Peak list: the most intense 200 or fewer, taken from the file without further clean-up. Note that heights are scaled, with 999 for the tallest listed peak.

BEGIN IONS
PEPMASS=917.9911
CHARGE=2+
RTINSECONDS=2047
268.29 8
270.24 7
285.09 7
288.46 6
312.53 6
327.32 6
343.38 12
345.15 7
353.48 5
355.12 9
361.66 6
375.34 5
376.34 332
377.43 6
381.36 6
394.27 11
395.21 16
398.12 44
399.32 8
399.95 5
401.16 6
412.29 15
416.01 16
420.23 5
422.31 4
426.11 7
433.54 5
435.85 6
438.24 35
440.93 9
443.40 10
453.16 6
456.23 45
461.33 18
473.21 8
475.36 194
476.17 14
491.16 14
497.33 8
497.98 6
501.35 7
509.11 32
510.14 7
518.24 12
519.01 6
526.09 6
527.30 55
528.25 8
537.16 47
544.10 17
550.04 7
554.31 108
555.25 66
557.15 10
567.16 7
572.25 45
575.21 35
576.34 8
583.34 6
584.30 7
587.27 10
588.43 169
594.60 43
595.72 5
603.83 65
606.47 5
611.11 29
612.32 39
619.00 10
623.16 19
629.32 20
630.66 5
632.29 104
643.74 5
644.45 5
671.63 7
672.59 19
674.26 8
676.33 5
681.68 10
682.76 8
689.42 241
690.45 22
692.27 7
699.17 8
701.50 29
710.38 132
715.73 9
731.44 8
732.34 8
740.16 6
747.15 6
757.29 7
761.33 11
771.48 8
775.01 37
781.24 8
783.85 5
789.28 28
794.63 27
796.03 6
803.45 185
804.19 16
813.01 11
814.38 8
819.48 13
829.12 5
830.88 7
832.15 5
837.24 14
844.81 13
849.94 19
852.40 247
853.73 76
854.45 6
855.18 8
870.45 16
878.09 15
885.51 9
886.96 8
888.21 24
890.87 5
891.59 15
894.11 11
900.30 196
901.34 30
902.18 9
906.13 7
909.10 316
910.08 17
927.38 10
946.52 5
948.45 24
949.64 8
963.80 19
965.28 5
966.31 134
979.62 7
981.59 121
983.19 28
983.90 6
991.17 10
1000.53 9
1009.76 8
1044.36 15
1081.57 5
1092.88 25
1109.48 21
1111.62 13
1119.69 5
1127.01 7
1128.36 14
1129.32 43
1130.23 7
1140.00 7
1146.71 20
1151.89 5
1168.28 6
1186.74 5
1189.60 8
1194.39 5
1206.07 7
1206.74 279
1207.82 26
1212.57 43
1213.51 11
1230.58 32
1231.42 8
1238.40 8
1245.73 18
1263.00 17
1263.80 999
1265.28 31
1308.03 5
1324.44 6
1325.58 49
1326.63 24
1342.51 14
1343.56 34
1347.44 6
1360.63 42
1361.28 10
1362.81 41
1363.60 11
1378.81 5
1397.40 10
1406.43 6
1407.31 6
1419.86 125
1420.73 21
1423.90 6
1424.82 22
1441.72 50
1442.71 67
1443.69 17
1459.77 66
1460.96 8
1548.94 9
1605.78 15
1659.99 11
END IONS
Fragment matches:
376.34  y1
475.36  y2
588.43  y3
689.42  y4
852.40  y5
981.59  y6
1206.74  y8
603.83  y8^2+
1263.80  y9
632.29  y9^2+
1362.81  y10
1419.86  y11
710.38  y11^2+
775.01  y12^2+
803.45  y13^2+
572.25  b6
1360.63  b13
1459.77  b14
398.12  b4-H2O
456.23  b5-NH3
554.31  b6-H2O
612.32  b7-NH3
966.31  b10-NH3
1230.58  b12-NH3
1343.56  b13-NH3
1441.72  b14-H2O
1442.71  b14-NH3
909.10  prec-H2O^2+
377.43  y1 iso1
476.17  y2 iso1
690.45  y4 iso1
1207.82  y8 iso1
1231.42  b12-NH3 iso1
1420.73  y11 iso1
1443.69  b14-NH3 iso1
1460.96  b14 iso1
Sequence: QTGEGVGPQEYTLVK(tmt)
Probability: 99%
Elemental formula: C78[13C]4H132N19[15N]O27
Organism: Mus musculus
Residues whose order the peaks leave open: Q1-T2, P8-Q9

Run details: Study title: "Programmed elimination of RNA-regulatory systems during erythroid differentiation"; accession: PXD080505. Species in the dataset: Homo sapiens and Mus musculus. Sorted reticulocytes lysed in urea, reduced/alkylated, chloroform-methanol precipitated, Trypsin/LysC digested, TMT labeled, pooled, basic pH reversed-phase fractionated (12 fractions), nanoLC on Accucore C18, Orbitrap Lumos/Ascend with FAIMS in SPS-MS3 mode. Peptides were produced with trypsin as the protease. Precursors were fragmented using CID. Expect fragment mass errors of up to 0.5 m/z.